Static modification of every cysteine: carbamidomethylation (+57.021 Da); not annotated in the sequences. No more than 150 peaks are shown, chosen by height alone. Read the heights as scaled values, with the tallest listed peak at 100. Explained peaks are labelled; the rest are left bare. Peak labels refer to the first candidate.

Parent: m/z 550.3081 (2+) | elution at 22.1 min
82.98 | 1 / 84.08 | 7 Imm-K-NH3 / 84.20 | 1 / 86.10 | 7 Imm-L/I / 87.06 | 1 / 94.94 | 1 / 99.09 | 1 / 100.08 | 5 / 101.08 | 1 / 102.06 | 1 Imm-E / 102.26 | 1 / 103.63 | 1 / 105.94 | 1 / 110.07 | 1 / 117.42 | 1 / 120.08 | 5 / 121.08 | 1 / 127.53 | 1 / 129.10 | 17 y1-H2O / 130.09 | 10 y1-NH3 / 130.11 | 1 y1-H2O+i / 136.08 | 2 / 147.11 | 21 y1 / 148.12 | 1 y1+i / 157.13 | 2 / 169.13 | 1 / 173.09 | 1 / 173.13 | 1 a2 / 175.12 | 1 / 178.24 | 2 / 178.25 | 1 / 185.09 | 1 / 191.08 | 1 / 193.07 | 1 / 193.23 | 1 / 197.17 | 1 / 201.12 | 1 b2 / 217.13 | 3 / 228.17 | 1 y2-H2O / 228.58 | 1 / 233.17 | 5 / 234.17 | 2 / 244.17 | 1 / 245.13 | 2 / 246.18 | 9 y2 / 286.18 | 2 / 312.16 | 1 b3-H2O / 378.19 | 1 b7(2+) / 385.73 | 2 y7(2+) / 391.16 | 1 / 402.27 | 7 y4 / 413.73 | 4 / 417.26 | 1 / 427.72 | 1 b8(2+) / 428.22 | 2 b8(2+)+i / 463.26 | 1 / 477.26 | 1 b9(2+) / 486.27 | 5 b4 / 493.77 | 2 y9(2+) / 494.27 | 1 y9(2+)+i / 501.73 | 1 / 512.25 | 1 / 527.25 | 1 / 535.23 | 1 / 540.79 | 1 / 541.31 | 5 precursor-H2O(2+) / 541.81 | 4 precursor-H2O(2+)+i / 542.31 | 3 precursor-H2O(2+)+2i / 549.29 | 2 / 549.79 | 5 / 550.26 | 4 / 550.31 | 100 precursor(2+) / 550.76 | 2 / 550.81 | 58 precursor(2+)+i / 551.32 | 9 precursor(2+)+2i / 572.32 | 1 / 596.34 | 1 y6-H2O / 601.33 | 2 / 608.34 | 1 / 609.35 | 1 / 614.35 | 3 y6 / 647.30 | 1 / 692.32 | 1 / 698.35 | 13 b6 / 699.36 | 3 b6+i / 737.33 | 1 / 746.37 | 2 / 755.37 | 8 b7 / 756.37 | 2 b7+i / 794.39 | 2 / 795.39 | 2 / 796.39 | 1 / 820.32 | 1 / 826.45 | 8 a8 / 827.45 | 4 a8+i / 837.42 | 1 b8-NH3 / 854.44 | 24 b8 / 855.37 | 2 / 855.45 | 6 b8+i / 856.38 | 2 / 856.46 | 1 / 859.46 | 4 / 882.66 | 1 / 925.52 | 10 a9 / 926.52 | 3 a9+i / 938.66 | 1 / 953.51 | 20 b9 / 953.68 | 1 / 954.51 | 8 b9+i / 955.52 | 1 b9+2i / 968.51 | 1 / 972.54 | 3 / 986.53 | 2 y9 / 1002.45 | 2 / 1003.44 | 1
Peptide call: LSERPDGVVK (0.99)
PTMs: none
Elemental formula: C47H82N14O16
Calculated monoisotopic mass: 1098.6033 Da
Precursor error: -1.5 ppm
Bonds covered: 8 of 9
Precursor neutral mass: 1098.602 Da

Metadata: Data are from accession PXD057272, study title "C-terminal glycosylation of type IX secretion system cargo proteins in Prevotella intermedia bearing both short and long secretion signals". Species sampled: Prevotella intermedia ATCC 25611 = DSM 20706. Experimental condition: strain: ATCC 25611; medium: brain-heart infusion and tryptic soy broth with hemin, vitamin K and cysteine; time: 24 h growth. Cleavage enzyme: trypsin. Spectra were recorded on Orbitrap Fusion Lumos using HCD fragmentation.